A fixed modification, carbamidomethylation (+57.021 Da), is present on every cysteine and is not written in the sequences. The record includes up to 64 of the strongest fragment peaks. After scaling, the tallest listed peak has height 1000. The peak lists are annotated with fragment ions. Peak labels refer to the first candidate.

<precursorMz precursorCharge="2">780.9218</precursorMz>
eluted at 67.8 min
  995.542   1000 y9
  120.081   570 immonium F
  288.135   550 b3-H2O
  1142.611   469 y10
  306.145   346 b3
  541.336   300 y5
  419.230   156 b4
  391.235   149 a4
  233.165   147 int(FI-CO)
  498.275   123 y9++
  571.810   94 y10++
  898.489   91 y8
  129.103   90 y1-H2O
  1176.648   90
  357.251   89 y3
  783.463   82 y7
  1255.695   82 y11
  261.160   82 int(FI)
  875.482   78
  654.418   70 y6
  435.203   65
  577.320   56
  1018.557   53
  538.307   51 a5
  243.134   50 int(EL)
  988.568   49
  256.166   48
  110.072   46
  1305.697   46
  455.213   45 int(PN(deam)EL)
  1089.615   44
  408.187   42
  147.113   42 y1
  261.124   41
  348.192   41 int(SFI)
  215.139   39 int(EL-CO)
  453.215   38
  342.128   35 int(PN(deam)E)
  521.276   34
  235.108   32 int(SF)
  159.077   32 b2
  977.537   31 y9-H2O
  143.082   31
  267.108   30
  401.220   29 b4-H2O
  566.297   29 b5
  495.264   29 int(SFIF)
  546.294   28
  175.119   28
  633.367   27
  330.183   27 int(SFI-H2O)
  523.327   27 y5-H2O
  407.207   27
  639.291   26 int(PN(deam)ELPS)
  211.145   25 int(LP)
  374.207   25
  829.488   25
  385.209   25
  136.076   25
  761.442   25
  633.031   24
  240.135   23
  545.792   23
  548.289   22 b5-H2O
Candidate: ASFIFPN(deam)ELPSPLK (0.99)
Modified residues: deamidation on N7 | Molecular formula: C75H113N15O21 | Theoretical neutral mass: 1559.8235 Da | Cleavages seen: 10 of 13

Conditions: The sample is from Photorhabdus laumondii. enzyme=trypsin. Instrument for these spectra: Q Exactive.